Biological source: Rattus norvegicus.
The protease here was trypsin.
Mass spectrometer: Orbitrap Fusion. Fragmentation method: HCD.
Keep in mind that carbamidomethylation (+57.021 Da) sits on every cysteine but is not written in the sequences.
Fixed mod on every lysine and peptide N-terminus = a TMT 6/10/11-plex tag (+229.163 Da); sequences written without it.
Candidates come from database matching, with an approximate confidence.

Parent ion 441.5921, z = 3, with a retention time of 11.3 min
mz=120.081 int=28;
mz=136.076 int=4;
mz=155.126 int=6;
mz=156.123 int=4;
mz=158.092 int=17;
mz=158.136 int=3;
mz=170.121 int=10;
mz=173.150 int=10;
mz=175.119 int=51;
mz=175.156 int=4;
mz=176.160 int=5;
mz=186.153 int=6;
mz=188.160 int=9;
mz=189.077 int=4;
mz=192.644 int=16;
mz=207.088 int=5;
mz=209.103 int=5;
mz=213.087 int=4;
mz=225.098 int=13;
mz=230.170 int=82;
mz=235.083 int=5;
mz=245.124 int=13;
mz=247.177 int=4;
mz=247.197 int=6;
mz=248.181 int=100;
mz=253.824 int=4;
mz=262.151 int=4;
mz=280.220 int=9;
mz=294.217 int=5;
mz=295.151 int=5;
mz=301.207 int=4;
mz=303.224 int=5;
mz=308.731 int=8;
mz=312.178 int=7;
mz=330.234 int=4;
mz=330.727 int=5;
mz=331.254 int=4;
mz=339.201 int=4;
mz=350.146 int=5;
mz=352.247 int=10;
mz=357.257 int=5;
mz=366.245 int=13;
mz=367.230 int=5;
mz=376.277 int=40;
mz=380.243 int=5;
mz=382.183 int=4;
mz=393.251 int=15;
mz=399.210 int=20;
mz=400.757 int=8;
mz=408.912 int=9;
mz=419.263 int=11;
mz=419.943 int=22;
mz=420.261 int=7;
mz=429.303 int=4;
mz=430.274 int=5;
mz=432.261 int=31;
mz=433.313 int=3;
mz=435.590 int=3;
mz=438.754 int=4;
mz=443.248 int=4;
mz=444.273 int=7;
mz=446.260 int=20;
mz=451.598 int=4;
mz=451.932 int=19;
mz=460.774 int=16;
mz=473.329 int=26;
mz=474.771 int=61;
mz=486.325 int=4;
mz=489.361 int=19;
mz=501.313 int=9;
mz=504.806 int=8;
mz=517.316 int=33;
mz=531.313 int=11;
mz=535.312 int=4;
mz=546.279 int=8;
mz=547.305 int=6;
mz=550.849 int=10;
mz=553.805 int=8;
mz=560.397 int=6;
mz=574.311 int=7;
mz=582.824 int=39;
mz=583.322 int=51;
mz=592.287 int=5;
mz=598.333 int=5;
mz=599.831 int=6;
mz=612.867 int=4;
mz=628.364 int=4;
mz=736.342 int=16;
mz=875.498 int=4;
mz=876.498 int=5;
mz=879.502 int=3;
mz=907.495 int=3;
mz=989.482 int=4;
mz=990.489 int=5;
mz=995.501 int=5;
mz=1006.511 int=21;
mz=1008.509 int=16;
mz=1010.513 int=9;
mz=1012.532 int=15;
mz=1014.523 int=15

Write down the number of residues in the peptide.
The peptide is 8 residues long.

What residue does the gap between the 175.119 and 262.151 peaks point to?
A difference of 87.032 is observed; it matches serine (S), residue mass 87.032.

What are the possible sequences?
KGSCGLSR
Estimated confidence: 0.95

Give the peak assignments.
158.092: y(1)-NH3 | 175.119: y(1) | 230.170: cleaved tag | 245.124: y(2)-NH3 | 262.151: y(2) | 294.217: b(1)++ | 366.245: b(3)++ | 432.261: y(4) | 435.590: p-H2O+++ | 446.260: b(4)++ | 474.771: b(5)++ | 531.313: b(6)++ | 592.287: y(5) | 736.342: y(7)

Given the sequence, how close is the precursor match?
Calculation gives m/z 441.5920, hence an error of +0.2 ppm.